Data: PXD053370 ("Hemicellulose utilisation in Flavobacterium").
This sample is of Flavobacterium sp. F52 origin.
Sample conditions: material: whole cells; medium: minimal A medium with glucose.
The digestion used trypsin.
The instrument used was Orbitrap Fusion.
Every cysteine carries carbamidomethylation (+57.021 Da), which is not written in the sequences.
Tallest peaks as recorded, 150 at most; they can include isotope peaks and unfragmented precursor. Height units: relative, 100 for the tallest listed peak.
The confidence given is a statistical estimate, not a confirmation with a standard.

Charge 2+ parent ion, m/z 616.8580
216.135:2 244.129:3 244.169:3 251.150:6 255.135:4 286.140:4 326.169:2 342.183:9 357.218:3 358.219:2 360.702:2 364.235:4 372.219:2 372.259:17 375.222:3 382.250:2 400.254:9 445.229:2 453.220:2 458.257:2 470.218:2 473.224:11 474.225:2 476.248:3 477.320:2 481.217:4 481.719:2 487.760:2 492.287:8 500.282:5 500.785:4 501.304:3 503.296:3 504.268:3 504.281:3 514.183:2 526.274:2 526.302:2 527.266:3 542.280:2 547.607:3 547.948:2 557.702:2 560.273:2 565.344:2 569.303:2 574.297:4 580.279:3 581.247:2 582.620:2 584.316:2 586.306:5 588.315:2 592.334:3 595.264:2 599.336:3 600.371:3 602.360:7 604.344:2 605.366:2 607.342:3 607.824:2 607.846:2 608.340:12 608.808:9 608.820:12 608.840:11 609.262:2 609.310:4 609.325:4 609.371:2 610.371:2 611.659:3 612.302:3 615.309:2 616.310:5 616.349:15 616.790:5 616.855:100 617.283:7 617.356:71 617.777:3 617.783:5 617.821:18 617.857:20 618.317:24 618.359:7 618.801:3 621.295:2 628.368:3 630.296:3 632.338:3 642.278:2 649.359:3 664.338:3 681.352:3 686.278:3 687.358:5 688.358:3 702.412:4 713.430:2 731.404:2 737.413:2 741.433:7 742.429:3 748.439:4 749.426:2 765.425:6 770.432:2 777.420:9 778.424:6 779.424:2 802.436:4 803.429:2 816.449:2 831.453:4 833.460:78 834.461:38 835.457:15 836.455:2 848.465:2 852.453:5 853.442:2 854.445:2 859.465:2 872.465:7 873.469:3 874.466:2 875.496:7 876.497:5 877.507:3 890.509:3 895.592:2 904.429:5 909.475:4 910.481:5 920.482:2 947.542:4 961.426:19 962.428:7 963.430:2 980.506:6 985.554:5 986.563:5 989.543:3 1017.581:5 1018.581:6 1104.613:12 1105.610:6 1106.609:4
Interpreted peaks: 492.287 is y4, 605.366 is y5 +I, 833.460 is y7 +PM, 1017.581 is y9 +AI, 1104.613 is y10 +S, 216.135 is b2 +KS, 400.254 is b4 +AI, 741.433 is b7 +PMI, 872.465 is b8 +M, 985.554 is b9 +I, 372.259 is a4, 608.340 is precursor-NH3²⁺, 616.855 is precursor²⁺, 342.183 is int(IPM), 473.224 is int(PMIM), 586.306 is int(PMIMI), 687.358 is int(PMIMIT), 474.225 is int(PMIM)+i, 608.840 is precursor-NH3²⁺+i, 617.356 is precursor²⁺+i, 688.358 is int(PMIMIT)+i, 834.461 is y7+i, 873.469 is b8+i, 874.466 is b8+2i, 986.563 is b9+i, 1018.581 is y9+i, 1105.610 is y10+i, 1106.609 is y10+2i
Sequence: KSAIPMIMITK (almost certain, 99%)
Modified residues: none; Chemical formula: C55H101N13O14S2; Backbone bonds with an ion: 7 of 10; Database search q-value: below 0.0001; Observed mass: 1231.701 Da; Residues the ladder does not order: A3-I4, P5-M6, T10-K11